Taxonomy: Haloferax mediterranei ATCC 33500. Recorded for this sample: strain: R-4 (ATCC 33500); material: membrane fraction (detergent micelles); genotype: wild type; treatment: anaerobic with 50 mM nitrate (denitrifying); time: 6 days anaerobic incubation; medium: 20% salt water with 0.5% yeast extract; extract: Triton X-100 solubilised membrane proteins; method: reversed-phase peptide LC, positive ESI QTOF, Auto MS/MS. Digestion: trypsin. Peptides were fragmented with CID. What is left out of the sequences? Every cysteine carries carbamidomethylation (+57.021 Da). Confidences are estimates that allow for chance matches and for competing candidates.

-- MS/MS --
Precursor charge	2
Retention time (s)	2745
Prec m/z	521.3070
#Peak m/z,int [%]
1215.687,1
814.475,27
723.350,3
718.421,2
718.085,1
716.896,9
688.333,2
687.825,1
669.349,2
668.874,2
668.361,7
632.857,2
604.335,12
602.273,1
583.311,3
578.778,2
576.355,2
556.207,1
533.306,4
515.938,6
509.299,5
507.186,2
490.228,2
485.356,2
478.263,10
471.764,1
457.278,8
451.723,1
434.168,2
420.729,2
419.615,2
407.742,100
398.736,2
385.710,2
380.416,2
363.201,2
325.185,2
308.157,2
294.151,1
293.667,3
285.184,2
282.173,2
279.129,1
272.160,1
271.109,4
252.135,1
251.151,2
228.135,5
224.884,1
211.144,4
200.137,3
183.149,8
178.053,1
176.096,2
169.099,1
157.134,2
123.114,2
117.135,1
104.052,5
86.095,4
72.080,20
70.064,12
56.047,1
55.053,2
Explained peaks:
533.31,y5
604.34,y6 +A
814.48,y8 +PL
407.74,y8++
457.28,y9++ +V
228.14,b3 +AGV
325.19,b4 +P
509.30,b6 +LA
293.67,y6-H2O++
398.74,y8-H2O++
200.14,a3
183.15,int. PL-CO
211.14,int. PL
272.16,int. TAV
70.06,immonium P
72.08,immonium V
86.10,immonium L/I
Rank 1: AGVPLATAVSR (confidence 99%)
Modifications: none
Formula: C45H80N14O14
Calculated monoisotopic mass: 1040.5978 Da
Error: +1.5 ppm
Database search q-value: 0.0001
Protein match: Transcriptional regulator GfcR (pyrE, I3R3J5)
Taxon: Haloferax mediterranei
Observed mass: 1040.599 Da
Order not fixed by the main ion series: A1-G2, T7-R11